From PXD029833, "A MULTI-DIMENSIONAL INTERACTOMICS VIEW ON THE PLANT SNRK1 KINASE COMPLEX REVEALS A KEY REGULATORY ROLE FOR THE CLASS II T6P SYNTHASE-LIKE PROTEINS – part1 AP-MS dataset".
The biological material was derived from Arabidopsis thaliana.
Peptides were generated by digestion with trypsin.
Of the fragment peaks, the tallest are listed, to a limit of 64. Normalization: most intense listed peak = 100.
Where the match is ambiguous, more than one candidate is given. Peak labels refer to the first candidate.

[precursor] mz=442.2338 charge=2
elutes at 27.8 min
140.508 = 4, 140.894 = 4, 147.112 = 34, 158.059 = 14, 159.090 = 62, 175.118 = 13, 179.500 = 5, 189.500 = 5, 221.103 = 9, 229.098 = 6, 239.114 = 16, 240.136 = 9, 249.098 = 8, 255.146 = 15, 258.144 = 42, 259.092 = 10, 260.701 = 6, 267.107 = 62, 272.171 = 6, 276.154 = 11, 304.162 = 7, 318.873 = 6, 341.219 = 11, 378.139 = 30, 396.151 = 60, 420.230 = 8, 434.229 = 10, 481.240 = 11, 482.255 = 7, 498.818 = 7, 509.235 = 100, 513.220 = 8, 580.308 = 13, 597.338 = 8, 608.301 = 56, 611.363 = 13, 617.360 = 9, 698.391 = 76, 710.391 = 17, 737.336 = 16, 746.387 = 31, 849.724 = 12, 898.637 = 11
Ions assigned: 509.235: b4; 267.107: b2; 396.151: b3; 608.301: b5; 258.144: y2-H2O; 147.112: y1; 746.387: y6; 378.139: b3-H2O; 239.114: a2; 737.336: b6; 580.308: a5; 481.240: a4; 276.154: y2; 259.092: internal EE; 249.098: b2-H2O
Peptide: HEELVEK
Est. probability: 90%
Modified residues: none | Chemical formula: C38H62N10O14 | Error: +9.4 ppm | Cleavages seen: 6 of 6 | Precursor neutral mass: 882.453 Da | Stretches of unproven order: none